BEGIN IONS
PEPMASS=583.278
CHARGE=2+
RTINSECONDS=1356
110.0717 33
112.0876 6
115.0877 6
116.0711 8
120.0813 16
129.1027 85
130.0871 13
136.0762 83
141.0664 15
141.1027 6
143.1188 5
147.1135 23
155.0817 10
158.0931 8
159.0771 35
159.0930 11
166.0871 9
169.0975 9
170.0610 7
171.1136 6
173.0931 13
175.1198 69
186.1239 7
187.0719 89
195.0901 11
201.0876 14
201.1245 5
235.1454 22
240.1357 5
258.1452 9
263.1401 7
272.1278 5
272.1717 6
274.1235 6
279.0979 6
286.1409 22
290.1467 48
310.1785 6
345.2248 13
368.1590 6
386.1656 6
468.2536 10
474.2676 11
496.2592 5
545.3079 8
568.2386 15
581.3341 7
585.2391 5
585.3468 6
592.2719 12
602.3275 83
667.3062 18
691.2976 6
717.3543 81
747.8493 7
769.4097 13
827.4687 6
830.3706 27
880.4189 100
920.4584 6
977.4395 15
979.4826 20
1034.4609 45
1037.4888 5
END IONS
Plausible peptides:
  GEVYDGAEAVR 99%
Modified residues: none
Elemental formula: C49H76N14O19
Calculated mass: 1164.5411 Da
Share of listed intensity explained: 55%
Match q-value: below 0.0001
Precursor neutral mass: 1164.541 Da
Ions assigned:
880.4189 → y8
187.0719 → b2
602.3275 → y6
136.0762 → imm(Y)
717.3543 → y7
175.1198 → y1
159.0771 → a2
286.1409 → b3
235.1454 → internal VY-CO
979.4826 → y9
201.0876 → internal AE
345.2248 → y3
173.0931 → internal AE-CO
474.2676 → y4
258.1452 → a3
158.0931 → y1-NH3
545.3079 → y5
263.1401 → internal VY
279.0979 → internal YD
171.1136 → internal AV
112.0876 → imm(R-NH3)
143.1188 → internal AV-CO
Probably co-isolated: KGFYVYDDR (2+, m/z 581.78): b2 186.1239, y2 290.1467, b4 496.2592, y4 568.2386, y5 667.3062, y6 830.3706, y7 977.4395, y8 1034.4609

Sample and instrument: Protease used: trypsin. Dissociation method: HCD.